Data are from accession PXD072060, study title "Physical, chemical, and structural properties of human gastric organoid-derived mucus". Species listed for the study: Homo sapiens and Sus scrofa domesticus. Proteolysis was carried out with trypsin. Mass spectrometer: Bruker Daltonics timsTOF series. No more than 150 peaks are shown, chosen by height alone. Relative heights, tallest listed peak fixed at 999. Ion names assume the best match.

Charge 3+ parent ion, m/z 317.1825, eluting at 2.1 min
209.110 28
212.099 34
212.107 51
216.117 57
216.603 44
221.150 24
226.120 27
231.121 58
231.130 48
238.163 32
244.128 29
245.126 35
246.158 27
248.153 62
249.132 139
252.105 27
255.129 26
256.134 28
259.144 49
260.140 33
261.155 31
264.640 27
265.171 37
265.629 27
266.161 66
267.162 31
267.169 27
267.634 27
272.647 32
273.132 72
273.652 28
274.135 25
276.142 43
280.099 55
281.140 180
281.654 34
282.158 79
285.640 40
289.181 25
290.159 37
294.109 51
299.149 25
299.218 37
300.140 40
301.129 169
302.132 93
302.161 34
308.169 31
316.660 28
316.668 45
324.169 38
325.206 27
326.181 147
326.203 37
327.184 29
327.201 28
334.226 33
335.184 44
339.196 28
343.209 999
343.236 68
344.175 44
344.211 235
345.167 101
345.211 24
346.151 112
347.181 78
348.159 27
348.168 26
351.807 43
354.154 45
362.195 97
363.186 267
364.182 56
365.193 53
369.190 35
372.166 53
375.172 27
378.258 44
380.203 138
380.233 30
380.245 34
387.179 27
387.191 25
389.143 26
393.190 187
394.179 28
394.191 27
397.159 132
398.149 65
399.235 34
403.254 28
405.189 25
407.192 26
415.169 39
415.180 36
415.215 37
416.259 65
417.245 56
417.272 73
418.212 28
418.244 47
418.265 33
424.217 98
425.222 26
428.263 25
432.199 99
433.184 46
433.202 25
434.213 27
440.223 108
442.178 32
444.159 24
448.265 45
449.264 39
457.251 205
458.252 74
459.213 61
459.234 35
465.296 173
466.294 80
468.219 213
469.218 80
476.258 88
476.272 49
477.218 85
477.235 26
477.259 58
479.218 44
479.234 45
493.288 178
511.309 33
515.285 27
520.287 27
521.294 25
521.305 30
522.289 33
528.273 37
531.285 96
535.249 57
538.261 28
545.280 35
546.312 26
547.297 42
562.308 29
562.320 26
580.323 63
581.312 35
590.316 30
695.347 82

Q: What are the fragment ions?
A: 246.158 = y2 +AR, 343.209 = y3 +P, 457.251 = y4 +N, 266.161 = b2 +KH, 380.203 = b3 +N, 493.288 = b4 +L, 326.181 = y3-NH3, 440.223 = y4-NH3, 248.153 = b2-H2O, 249.132 = b2-NH3, 362.195 = b3-H2O, 476.258 = b4-NH3, 238.163 = a2, 465.296 = a4, 365.193 = int HNL, 479.234 = int HNLN, 327.184 = y3-NH3 isotope, 344.211 = y3 isotope, 458.252 = y4 isotope

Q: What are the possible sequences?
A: KHNLNPAR 85%

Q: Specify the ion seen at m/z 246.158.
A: The ion observed at m/z 246.158 is y2. It represents the last 2 residues (AR), charge 1+.

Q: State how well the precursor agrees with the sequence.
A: The m/z calculates to 317.1824, so the error is +0.3 ppm.

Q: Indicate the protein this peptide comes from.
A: Pepsin A-4 (PGA4, P0DJD7, Homo sapiens), residues 44 to 51 (other genes whose proteins hold it: 2).